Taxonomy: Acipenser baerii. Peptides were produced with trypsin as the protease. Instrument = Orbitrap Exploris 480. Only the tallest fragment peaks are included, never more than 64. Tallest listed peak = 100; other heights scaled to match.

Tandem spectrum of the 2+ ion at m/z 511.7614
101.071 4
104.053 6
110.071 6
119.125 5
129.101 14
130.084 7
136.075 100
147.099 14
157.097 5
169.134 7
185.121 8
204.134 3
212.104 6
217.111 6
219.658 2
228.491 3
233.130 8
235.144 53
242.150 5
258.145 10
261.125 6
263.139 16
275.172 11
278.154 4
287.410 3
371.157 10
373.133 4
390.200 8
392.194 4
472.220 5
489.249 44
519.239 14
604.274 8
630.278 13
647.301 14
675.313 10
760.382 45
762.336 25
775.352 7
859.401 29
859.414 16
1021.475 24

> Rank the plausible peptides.
YVIQEDQK
Conf.: 99%
Other candidates: none in contention

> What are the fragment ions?
y2	275.172
y3	390.200
y4	519.239
y5	647.301
y6	760.382
b2	263.139
y1-H2O	129.101
y1-NH3	130.084
y2-NH3	258.145
y5-NH3	630.278
a2	235.144
int. IQ	242.150
int. QED	373.133
imm. Q	101.071
imm. Y	136.075

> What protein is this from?
Guanylate cyclase (EOD39_8564, A0A662YZ26, Acipenser ruthenus), residues 1447 to 1454 (other genes whose proteins hold it: 2).

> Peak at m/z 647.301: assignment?
The m/z 647.301 peak is y5, meaning the last 5 residues (QEDQK), charge 1+.

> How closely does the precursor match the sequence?
Error in ppm: +0.2 (calculated m/z 511.7613).